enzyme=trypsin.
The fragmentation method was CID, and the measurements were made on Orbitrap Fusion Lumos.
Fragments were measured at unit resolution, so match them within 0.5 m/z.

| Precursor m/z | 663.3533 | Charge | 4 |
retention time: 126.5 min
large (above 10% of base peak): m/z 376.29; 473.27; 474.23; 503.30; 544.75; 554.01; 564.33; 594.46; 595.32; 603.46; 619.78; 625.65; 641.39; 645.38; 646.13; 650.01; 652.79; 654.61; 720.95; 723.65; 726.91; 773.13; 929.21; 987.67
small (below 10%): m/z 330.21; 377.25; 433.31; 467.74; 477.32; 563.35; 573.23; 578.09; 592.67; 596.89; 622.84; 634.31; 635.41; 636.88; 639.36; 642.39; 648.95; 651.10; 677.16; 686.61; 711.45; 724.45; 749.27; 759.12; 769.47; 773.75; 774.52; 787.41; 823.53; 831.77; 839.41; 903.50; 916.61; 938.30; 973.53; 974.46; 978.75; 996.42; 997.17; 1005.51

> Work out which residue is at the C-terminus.
Lysine (K)

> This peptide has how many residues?
Number of residues: 22.

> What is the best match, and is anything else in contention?
* (+229.16)-MSDVSAGGATVFPEVGASVWPK(+229.16) (almost certain)

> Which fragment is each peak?
376.29 (y1 +K(+229.16)), 473.27 (y2 +P), 330.21 (y3++ +W), 973.53 (y7), 650.01 (y10++ +PEV), 723.65 (y11++ +F), 773.13 (y12++ +V), 823.53 (y13++ +T), 563.35 (b3 +(+229.16)-MSD), 749.27 (b5 +VS), 1005.51 (b9), 603.46 (b11++ +TV), 903.50 (b17++), 641.39 (y3-H2O), 594.46 (b11-H2O++), 987.67 (b19-H2O++ or b9-H2O), 377.25 (y1 isotope), 474.23 (y2 isotope), 974.46 (y7 isotope)

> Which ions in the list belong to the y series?
y1, y2, y3, y7, y10, y11, y12 and y13.